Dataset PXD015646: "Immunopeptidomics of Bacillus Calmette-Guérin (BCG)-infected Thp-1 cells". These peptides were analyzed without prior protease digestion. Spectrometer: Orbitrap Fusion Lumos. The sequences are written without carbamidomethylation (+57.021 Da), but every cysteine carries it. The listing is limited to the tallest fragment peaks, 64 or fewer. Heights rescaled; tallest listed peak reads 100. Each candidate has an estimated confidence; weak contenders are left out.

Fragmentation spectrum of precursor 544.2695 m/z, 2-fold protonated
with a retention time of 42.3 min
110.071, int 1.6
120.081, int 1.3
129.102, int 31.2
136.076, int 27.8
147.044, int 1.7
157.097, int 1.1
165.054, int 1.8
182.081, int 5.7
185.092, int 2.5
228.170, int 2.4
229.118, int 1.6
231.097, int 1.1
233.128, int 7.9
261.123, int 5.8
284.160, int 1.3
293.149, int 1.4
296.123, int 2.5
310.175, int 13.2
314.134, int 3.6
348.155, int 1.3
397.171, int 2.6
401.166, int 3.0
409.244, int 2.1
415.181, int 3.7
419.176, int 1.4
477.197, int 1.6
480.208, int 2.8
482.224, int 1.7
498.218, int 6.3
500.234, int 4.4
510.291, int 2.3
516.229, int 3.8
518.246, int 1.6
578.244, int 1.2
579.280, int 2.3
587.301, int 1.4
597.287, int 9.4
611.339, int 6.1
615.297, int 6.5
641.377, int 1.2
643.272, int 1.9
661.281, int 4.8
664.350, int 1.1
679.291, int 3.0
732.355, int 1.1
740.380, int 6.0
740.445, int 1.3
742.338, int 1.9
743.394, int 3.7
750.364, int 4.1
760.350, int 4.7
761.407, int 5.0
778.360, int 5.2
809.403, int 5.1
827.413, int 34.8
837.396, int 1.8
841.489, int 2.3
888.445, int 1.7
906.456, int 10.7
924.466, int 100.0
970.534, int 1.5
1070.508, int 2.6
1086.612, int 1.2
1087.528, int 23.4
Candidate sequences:
1. YPSETTVKY | 99%
Modified residues: none; Calculated monoisotopic mass: 1086.5233 Da; Mass error: +1.0 ppm; Bonds covered: 8 of 8; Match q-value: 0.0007; Protein match: Laminin subunit gamma-1 (LAMC1, P11047); Protein positions: 615-623; Residues whose order the peaks leave open: none
Fragment matches: y_8 924.47, y_7 827.41, immonium Y 136.08, parent 1087.53, y_2 310.18, b_8 906.46, a_2 233.13, internal-PSETTV 615.30, y_5 611.34, y_6 740.38, b_2 261.12, y_1 182.08, b_7 778.36, y_7-H2O 809.40, b_6-H2O 661.28, b_7-H2O 760.35, a_7 750.36, internal-PSETT 516.23, internal-PSET 415.18, internal-PSE 314.13, b_6 679.29, internal-PSE-H2O 296.12, internal-PS 185.09, internal-VK 228.17, y_4 510.29, y_3 409.24, b_8-H2O 888.45, b_4 477.20, y_2-NH3 293.15, internal-SETT 419.18, b_3 348.16, b_5 578.24, internal-PS-CO 157.10, internal-ET 231.10